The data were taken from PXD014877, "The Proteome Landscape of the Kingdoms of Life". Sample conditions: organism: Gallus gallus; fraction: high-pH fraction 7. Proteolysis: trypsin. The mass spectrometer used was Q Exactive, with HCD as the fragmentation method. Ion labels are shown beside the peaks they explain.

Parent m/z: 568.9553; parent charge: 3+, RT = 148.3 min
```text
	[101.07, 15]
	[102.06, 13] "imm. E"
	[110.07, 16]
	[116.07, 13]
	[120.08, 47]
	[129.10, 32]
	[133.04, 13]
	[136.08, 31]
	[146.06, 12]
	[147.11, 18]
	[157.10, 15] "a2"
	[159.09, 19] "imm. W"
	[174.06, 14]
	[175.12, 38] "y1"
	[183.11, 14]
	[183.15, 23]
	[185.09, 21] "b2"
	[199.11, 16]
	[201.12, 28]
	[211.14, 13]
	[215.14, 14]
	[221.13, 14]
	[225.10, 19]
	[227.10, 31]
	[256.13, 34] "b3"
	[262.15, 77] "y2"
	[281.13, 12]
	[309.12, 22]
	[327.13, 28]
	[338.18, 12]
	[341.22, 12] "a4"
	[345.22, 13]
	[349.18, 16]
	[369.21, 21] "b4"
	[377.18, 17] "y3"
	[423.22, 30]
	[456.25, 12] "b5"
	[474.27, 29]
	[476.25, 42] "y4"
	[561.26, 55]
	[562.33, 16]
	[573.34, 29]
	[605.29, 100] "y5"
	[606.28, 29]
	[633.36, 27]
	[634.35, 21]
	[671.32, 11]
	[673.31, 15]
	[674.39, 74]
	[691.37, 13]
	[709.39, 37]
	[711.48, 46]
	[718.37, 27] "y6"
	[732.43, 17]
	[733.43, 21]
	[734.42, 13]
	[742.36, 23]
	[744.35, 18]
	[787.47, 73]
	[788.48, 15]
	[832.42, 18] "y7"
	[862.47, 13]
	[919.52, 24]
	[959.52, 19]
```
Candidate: SPAISW[Trp->Kynurenin]INNLEVDSR
How sure: good
Chemical formula: C73H117N21O26; Theoretical neutral mass: 1703.8479 Da; Precursor mass error: -2.2 ppm; Cleavages seen: 11 of 14; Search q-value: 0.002